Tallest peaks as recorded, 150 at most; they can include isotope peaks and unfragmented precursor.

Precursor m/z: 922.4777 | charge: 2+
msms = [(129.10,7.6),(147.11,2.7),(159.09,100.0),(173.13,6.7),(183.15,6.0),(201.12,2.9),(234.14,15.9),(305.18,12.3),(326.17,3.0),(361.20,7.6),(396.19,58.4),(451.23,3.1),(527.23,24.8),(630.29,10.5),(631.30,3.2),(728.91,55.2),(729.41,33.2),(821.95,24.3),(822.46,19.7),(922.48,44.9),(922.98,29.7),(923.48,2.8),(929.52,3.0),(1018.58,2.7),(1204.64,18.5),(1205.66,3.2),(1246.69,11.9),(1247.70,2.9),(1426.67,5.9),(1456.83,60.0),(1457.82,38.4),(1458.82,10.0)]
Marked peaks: 147.11 = y1 +K, 234.14 = y2 +S, 305.18 = y3 +A, 929.52 = y8, 1204.64 = y10 +FQ, 396.19 = b4, 527.23 = b5 +M, 1426.67 = b12, 129.10 = y1-H2O, 922.48 = prec++, 922.98 = prec++ 13C, 923.48 = prec++ 13C2, 1205.66 = y10 13C
Peptide: (-17.03)-QQVGMIFQHFNLLASK [0.99]
Elemental formula: C85H130N22O22S
Calculated monoisotopic mass: 1842.9451 Da
Error: -2.3 ppm
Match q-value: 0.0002
Taxon: Pseudomonas putida
Measured neutral mass: 1842.941 Da
Stretches of unproven order: Q1-G4, F7-Q8, H9-L12

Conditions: Derived from Pseudomonas putida KT2440. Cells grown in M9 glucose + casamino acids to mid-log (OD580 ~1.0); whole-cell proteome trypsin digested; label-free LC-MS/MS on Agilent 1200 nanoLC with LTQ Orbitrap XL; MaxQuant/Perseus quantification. Experimental condition: strain: PaW85 (KT2440 isogenic); material: whole cells; genotype: truA deletion; medium: M9 glucose + casamino acids; time: mid-log phase. Digested with trypsin. Data acquired on LTQ Orbitrap XL.